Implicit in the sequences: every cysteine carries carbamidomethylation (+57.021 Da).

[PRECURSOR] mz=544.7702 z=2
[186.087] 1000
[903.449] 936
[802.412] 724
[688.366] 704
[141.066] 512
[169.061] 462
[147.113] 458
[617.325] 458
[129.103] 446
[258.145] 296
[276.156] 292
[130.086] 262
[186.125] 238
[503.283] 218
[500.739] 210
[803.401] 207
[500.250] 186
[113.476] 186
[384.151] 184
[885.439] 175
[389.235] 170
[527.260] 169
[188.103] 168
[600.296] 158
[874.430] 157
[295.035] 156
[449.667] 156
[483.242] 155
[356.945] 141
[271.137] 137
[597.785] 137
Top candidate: ANTNANNLEK
Confidence: 0.99
PTMs: none | Formula: C43H73N15O18 | Calculated monoisotopic mass: 1087.5258 Da | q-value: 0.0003 | Taxon: Ramazzottius varieornatus | Observed mass: 1087.526 Da
Ion assignments: 129.103 [y1-H2O] | 130.086 [y1-NH3] | 147.113 [y1] | 169.061 [b2-NH3] | 186.087 [b2] | 258.145 [y2-H2O] | 276.156 [y2] | 384.151 [b4-NH3] | 389.235 [y3] | 500.250 [y9-H2O^2+] | 500.739 [y9-NH3^2+] | 503.283 [y4] | 600.296 [y5-NH3] | 617.325 [y5] | 688.366 [y6] | 802.412 [y7] | 885.439 [y8-H2O] | 903.449 [y8]

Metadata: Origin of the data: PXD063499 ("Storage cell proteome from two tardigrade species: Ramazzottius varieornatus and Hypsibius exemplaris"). The study covers Ramazzottius varieornatus and Hypsibius exemplaris. Recorded for this sample: material: storage cells; treatment: starved 48 h. The enzyme used for digestion was trypsin. The spectra come from Orbitrap Exploris 480, and fragmentation was by HCD.